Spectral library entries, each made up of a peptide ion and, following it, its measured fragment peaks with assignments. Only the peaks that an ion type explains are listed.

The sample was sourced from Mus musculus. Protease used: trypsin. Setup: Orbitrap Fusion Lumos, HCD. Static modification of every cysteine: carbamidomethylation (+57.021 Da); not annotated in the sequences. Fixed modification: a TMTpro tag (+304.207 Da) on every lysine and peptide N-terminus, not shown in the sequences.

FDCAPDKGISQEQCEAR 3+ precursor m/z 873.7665
175.119, 61% <y(1)>;
246.156, 74% <y(2)>;
305.215, 50% <cleaved tag>;
424.289, 31% <a(1)>;
452.284, 36% <b(1)>;
535.231, 19% <y(4)>;
567.310, 100% <b(2)>;
663.290, 47% <y(5)>;
727.343, 63% <b(3)>;
750.392, 23% <b(8) 2+>;
750.900, 28% <b(8) 2+ iso1>;
770.384, 37% <a(4)>;
798.379, 73% <b(4)>;
805.417, 62% <y(11) 2+>;
805.920, 70% <y(11) 2+ iso1>;
911.459, 43% <y(13) 2+>;
920.391, 23% <y(7)>;
1007.422, 71% <y(8)>;
1010.461, 68% <b(6)>;
1026.991, 19% <y(15) 2+>;
1177.522, 47% <y(10)>;
1609.834, 18% <y(11)>
Confidence: confident, 99%

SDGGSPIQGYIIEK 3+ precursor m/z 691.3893
101.071, 9% <Imm-Q>;
136.076, 44% <Imm-Y>;
186.087, 11% <internal QG>;
305.215, 20% <cleaved tag>;
339.202, 23% <internal PIQ>;
349.151, 11% <internal QGY>;
451.320, 77% <y(1)>;
507.272, 9% <b(2)>;
562.352, 15% <y(2)-H2O>;
580.363, 73% <y(2)>;
621.317, 13% <b(4)>;
680.355, 8% <a(5)>;
693.448, 72% <y(3)>;
708.349, 100% <b(5)>;
806.532, 28% <y(4)>;
890.491, 9% <a(7)>;
918.482, 39% <b(7)>;
1026.620, 12% <y(6)>;
1046.547, 10% <b(8)>;
1103.565, 31% <b(9)>;
1266.630, 9% <b(10)>
Confidence: confident, 99%

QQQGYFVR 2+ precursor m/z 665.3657
120.081, 35% <Imm-F>;
136.076, 45% <Imm-Y>;
175.119, 100% <y(1)>;
257.162, 21% <y(2)-NH3>;
305.216, 19% <cleaved tag>;
404.229, 18% <y(3)-NH3>;
433.273, 54% <b(1)>;
561.332, 23% <b(2)>;
641.341, 27% <y(5)>;
656.852, 18% <p-NH3 2+>;
689.391, 17% <b(3)>;
746.413, 56% <b(4)>;
769.397, 22% <y(6)>;
881.482, 25% <a(5)>;
897.460, 38% <y(7)>;
909.476, 70% <b(5)>;
1056.542, 39% <b(6)>
Confidence: confident, 99%

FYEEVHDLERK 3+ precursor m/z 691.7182
110.071, 44% <Imm-H>;
304.214, 31% <y(2) 2+>;
305.215, 100% <cleaved tag>;
424.289, 34% <a(1)>;
425.277, 98% <y(4) 2+>;
451.321, 93% <y(1)>;
452.284, 76% <b(1)>;
600.854, 32% <y(7) 2+>;
744.389, 35% <b(3)>;
849.549, 56% <y(4)>;
873.431, 83% <b(4)>;
964.577, 32% <y(5)>;
972.503, 92% <b(5)>;
1101.638, 41% <y(6)>;
1224.584, 33% <b(7)>;
1225.589, 39% <b(7) iso1>
Confidence: confident, 99%

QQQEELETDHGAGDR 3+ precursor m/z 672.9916
101.071, 14% <Imm-Q>;
102.055, 17% <Imm-E>;
110.071, 19% <Imm-H>;
175.119, 46% <y(1)>;
240.098, 17% <internal QE-H2O>;
258.109, 21% <internal QE>;
305.215, 14% <cleaved tag>;
306.646, 16% <y(6) 2+>;
433.273, 70% <b(1)>;
475.226, 64% <y(5)>;
561.332, 63% <b(2)>;
612.286, 100% <y(6)>;
689.391, 40% <b(3)>;
727.312, 24% <y(7)>;
818.435, 28% <b(4)>;
828.360, 45% <y(8)>;
939.389, 13% <y(9)-H2O>;
947.476, 60% <b(5)>;
957.402, 49% <y(9)>;
1060.561, 12% <b(6)>;
1070.487, 27% <y(10)>;
1199.529, 18% <y(11)>;
1328.576, 12% <y(12)>
Confidence: confident, 99%